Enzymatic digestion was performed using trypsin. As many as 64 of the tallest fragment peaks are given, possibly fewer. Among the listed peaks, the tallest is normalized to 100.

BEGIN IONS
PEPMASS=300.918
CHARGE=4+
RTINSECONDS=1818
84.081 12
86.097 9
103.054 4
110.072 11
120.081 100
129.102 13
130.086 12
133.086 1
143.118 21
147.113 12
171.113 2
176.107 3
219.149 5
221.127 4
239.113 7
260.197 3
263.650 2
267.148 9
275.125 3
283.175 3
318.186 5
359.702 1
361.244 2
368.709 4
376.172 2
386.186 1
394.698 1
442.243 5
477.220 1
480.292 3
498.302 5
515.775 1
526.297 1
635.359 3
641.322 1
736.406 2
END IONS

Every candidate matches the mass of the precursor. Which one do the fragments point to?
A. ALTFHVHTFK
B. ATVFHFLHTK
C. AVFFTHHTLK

C
b and y ions matched in the spectrum: 1 for A, 2 for B and 11 for C.

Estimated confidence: 99%
What each peak is: F immonium (120.081); a2 (143.118); y1-H2O (129.102); K-NH3 immonium (84.081); y1 (147.113); y1-NH3 (130.086); H immonium (110.072); L/I immonium (86.097); int(TH) (239.113); y4 (498.302); b3 (318.186); y7++ (442.243); y6++ (368.709); y5 (635.359); y4-H2O (480.292); y2 (260.197); int(HH) (275.125); y6 (736.406); y3 (361.244); int(THH) (376.172); b2 (171.113); y6-H2O++ (359.702); int(THHT) (477.220); y8++ (515.775)